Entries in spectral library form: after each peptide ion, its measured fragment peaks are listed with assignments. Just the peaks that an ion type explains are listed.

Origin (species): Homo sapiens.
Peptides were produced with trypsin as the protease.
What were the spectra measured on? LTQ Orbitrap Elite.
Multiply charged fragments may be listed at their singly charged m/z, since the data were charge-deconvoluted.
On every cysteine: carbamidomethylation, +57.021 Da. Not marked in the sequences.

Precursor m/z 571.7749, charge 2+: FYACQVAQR
120.081/36[immonium F] 133.044/7[immonium C(cam)] 136.076/34[immonium Y]
175.120/7[y1] 283.144/74[a2] 303.179/6[y2]
311.140/29[b2] 374.214/23[y3] 381.190/8[y6^2+]
382.179/8[b3] 416.707/4[y7^2+] 473.282/14[y4]
498.242/6[y8^2+] 601.345/23[y5] 761.373/38[y6]
815.384/4[y7-NH3] 832.410/100[y7] 995.482/10[y8]
Probability: 0.99

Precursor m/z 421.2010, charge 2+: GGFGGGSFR
115.050/2[b2] 120.081/100[immonium F] 158.092/1[y1-NH3]
175.119/3[y1] 177.102/8[GF-CO internal] 205.097/6[GF internal]
244.109/1[b3-H2O] 262.118/4[b3] 291.145/2[a4]
305.160/1[y2-NH3] 319.140/2[b4] 322.188/1[y2]
409.219/2[y3] 466.240/7[y4] 523.262/26[y5]
563.259/2[y6-NH3] 580.283/84[y6] 727.353/8[y7]
766.362/2[y8-H2O]
Probability: 0.99

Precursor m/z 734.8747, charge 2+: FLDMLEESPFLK
120.080/100[immonium F] 233.164/80[a2] 261.161/24[b2]
376.188/58[b3] 504.322/33[y4] 591.359/22[y5]
720.393/20[y6] 849.450/49[y7] 962.528/29[y8]
1208.585/77[y10]
Probability: 0.99